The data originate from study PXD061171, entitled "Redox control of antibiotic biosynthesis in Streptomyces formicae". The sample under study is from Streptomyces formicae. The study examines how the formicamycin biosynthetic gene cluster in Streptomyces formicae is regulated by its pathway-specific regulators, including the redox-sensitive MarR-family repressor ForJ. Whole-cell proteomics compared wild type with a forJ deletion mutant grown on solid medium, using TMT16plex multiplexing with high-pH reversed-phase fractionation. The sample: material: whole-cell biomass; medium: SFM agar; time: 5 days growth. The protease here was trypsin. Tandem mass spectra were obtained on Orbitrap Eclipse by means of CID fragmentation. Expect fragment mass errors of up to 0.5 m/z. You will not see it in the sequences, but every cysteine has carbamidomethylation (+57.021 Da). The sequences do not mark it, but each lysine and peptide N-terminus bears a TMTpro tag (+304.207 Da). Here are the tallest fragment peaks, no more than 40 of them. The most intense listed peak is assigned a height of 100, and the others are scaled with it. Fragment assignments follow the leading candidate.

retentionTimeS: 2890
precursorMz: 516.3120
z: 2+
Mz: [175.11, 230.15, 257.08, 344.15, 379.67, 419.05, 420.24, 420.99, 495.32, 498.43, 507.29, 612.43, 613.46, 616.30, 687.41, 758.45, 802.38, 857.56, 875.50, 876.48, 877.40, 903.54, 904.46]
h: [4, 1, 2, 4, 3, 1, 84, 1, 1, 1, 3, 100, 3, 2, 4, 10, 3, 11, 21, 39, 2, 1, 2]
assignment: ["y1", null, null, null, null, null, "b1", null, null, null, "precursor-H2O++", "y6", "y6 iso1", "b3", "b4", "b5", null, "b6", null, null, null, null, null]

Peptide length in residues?
Residue count: 7.

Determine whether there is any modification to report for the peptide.
No.

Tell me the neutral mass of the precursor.
Mass (neutral) 1030.609 Da, computed as (m/z − 1.00728) × 2.

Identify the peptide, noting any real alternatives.
1. DPVAAVR (firm, 99%)

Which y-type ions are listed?
y1 and y6.